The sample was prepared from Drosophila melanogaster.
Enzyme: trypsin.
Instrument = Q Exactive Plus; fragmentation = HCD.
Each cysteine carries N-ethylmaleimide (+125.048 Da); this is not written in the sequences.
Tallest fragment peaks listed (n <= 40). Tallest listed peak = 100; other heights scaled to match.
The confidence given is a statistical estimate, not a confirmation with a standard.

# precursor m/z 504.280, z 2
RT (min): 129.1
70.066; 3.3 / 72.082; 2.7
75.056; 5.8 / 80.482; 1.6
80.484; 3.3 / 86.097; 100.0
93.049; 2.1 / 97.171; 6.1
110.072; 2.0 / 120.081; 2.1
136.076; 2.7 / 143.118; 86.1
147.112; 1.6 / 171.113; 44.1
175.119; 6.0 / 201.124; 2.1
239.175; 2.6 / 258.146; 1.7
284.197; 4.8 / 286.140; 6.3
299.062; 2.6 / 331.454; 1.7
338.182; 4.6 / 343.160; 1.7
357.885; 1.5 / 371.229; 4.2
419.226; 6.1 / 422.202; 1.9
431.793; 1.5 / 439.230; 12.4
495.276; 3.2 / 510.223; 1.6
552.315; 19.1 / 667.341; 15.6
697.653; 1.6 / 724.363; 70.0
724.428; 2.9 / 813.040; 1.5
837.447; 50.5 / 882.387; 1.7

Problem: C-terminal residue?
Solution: Arginine [R].

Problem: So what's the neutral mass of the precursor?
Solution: It comes to 1006.545 Da, via (m/z − 1.00728) × 2.

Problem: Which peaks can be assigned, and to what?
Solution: y(1) at 175.12 | y(2) at 338.18 | y(3) at 439.23 | y(4) at 552.32 | y(5) at 667.34 | y(6) at 724.36 | y(7) at 837.45 | y(7)^2 at 419.23 | b(2) at 171.11 | b(3) at 284.20 | y(3)-NH3 at 422.20 | a(2) at 143.12 | precursor-H2O^2 at 495.28 | internal LGD at 286.14 | immonium L/I at 86.10 | immonium Y at 136.08

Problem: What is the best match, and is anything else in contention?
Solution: GILGDITYR 99%

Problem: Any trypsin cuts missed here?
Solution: Missed cleavages: none.

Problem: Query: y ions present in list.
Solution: y1, y2, y3, y4, y5, y6 and y7.